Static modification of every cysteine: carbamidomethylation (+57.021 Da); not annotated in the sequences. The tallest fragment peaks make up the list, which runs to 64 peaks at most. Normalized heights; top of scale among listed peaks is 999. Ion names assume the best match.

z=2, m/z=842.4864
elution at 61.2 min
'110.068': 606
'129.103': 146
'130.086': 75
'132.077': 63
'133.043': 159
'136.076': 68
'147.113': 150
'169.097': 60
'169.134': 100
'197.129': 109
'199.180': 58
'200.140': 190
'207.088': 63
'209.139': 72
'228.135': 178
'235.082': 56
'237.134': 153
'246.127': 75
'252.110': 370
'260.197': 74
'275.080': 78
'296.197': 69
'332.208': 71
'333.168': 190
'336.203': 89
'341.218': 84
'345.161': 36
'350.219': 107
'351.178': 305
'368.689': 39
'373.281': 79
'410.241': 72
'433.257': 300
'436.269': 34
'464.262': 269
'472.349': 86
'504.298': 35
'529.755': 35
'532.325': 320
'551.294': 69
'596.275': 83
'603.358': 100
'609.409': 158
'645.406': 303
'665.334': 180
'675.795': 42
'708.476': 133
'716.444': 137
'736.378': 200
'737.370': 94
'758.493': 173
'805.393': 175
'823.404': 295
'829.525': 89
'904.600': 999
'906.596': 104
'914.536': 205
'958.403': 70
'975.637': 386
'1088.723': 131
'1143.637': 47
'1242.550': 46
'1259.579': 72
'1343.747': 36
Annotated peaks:
147.113 y1 +K
914.536 y9
1143.637 y11 +TQ
1343.747 y13 +SI
228.135 b2 +NL
341.218 b3 +I
129.103 y1-H2O
130.086 y1-NH3
410.241 b4-H2O
200.140 a2
Top candidate: NLISITQPATNTLLGK
Estimated confidence: 90%
PTMs: none | Molecular formula: C74H130N20O24 | Monoisotopic mass: 1682.9567 Da | Precursor error: +0.9 ppm | Explained intensity: 13% | Protein: D-alanyl-D-alanine carboxypeptidase (FUT82_10900, A0A0B7GT13) | Protein positions: 271-286 | Residues the ladder does not order: N1-L2, S4-I5, T6-Q7, P8-G15

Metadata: Sample details: material: cell pellet. Digestion enzyme: trypsin. The experiment used Q Exactive as its mass spectrometer.